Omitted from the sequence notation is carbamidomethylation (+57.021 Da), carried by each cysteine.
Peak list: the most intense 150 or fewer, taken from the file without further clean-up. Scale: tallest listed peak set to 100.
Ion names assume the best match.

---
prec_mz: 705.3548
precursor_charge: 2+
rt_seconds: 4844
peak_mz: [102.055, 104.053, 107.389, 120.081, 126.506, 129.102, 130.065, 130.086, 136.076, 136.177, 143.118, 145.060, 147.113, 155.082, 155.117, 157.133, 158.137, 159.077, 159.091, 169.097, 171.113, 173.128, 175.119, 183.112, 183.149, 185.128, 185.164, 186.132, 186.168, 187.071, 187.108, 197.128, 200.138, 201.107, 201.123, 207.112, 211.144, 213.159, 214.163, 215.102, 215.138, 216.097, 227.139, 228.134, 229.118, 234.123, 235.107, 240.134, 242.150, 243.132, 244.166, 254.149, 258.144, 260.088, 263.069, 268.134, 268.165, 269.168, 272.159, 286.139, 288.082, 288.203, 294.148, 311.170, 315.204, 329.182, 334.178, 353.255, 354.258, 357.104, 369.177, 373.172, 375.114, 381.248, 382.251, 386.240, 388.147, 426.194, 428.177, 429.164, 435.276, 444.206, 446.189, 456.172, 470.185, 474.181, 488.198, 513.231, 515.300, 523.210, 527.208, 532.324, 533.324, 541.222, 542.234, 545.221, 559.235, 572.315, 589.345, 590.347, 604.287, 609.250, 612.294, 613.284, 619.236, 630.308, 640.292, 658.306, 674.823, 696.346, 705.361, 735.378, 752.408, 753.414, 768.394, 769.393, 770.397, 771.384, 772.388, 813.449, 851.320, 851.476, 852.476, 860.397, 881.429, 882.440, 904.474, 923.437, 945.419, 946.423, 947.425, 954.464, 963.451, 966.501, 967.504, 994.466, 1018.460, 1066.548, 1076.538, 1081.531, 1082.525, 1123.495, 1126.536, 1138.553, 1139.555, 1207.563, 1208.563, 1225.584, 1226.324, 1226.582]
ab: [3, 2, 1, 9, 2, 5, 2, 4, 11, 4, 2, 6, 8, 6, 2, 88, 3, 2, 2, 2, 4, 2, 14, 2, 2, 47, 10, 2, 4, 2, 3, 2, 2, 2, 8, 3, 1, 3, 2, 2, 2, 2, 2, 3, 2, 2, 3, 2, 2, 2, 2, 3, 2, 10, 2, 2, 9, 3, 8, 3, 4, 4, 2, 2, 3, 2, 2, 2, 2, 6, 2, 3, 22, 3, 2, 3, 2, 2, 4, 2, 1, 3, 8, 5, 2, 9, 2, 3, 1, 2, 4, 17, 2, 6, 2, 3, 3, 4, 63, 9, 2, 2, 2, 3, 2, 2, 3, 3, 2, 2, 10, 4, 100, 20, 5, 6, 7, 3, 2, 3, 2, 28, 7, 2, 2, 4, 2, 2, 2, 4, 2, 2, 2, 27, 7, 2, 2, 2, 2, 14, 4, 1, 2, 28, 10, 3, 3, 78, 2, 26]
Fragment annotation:
| m/z | ion |
|---|---|
| 175.119 | y1 |
| 288.203 | y2 |
| 532.324 | y4 |
| 589.345 | y5 |
| 752.408 | y6 |
| 851.476 | y7 |
| 966.501 | y8 |
| 1081.531 | y9 |
| 1138.553 | y10 |
| 1225.584 | y11 |
| 185.128 | b2 |
| 272.159 | b3 |
| 329.182 | b4 |
| 444.206 | b5 |
| 559.235 | b6 |
| 658.306 | b7 |
| 515.300 | y4-NH3 |
| 572.315 | y5-NH3 |
| 735.378 | y6-NH3 |
| 1207.563 | y11-H2O |
| 604.287 | y11-H2O++ |
| 254.149 | b3-H2O |
| 311.170 | b4-H2O |
| 426.194 | b5-H2O |
| 541.222 | b6-H2O |
| 640.292 | b7-H2O |
| 157.133 | a2 |
| 244.166 | a3 |
| 630.308 | a7 |
| 696.346 | p-H2O++ |
| 705.361 | p++ |
| 145.060 | int. SG |
| 155.082 | int. GP |
| 173.128 | int. LS-CO |
| 183.112 | int. LS-H2O |
| 187.108 | int. DV-CO |
| 201.123 | int. LS |
| 215.102 | int. DV |
| 240.134 | int. LSG-H2O |
| 258.144 | int. LSG |
| 260.088 | int. SGD |
| 288.082 | int. GDD |
| 373.172 | int. LSGD |
| 375.114 | int. SGDD |
| 120.081 | imm. F |
| 136.076 | imm. Y |
| 158.137 | a2 M+1 |
| 186.132 | b2 M+1 |
| 533.324 | y4 M+1 |
| 590.347 | y5 M+1 |
| 753.414 | y6 M+1 |
| 852.476 | y7 M+1 |
| 967.504 | y8 M+1 |
| 1082.525 | y9 M+1 |
| 1139.555 | y10 M+1 |
| 1208.563 | y11-H2O M+1 |
| 1226.582 | y11 M+1 |
Ranking:
- ALSGDDVYGPFLR: 99%
Calculated mass: 1408.6987 Da
Error: -2.6 ppm
Explained intensity: 74%
Backbone bonds with an ion: 10 of 12
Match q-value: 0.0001
Residues whose order the peaks leave open: A1-L2, P10-F11

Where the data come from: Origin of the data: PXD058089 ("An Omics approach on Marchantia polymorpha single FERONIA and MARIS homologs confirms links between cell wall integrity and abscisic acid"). Sample: Marchantia polymorpha. The sample: run type: fraction series; material: thallus with rhizoids; pooled conditions: Tak-1, Tak-2, Mpfer-1, Mpmri-1; extract: strong cation exchange fractionation; fraction: SCX fraction 5. The protease used was trypsin. MS2 spectra: HCD, acquired on Q Exactive Plus.